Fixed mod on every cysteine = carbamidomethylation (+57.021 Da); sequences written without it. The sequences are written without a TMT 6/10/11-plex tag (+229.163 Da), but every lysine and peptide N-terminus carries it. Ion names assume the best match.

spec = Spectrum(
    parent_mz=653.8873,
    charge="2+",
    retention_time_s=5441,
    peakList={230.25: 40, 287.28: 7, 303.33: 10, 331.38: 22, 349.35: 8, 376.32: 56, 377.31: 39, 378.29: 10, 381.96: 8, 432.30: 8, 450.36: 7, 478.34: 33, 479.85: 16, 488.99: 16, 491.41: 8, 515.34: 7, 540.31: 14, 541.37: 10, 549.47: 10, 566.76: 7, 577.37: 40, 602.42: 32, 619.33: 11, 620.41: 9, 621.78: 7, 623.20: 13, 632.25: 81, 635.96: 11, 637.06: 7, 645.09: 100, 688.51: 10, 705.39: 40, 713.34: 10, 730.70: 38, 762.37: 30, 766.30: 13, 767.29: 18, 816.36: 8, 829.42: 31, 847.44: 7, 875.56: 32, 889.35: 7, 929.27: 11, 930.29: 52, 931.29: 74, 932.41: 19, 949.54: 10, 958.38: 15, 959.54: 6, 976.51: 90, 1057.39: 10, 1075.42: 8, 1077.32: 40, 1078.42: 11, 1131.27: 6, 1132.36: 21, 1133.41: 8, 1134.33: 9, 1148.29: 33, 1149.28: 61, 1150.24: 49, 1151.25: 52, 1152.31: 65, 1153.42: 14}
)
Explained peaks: {"y4": 432.30, "y6 +GL": 602.42, "y7 +Q": 730.70, "y8 +V": 829.42, "y9 +F": 976.51, "y9++": 488.99, "b2 +TF": 478.34, "b3 +V": 577.37, "b4 +Q": 705.39, "b5 +G": 762.37, "b6 +L": 875.56, "b8 +TV": 1075.42, "y7-NH3": 713.34, "b4-NH3": 688.51, "a1": 303.33, "a2": 450.36, "a3": 549.47, "a6": 847.44, "y3 or b1": 331.38, "precursor-H2O++": 645.09}
Proposed peptides:
* TFVQGLTVGR (0.99)
PTMs: only the fixed ones
Calculated monoisotopic mass: 1305.7608 Da
Error: -0.6 ppm
Explained intensity: 37%
Bonds covered: 7 of 9
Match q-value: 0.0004
Source protein: Glypican-6 (GPC6, Q9Y625)
Position in protein: 220-229
Measured neutral mass: 1305.760 Da
Residues whose order the peaks leave open: T7-V8, G9-R10

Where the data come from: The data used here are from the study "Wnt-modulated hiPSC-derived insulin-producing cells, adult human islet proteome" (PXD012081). Sample species: Homo sapiens. Conditions of this sample: run type: fraction series; material: hiPSC-derived pancreatic endocrine cells and adult pancreatic islets (mixed in TMT pool); extract: basic pH reversed-phase peptide fraction. The protease here was trypsin. Spectra from Orbitrap Fusion, fragmentation method CID. Fragment tolerance: 0.5 m/z.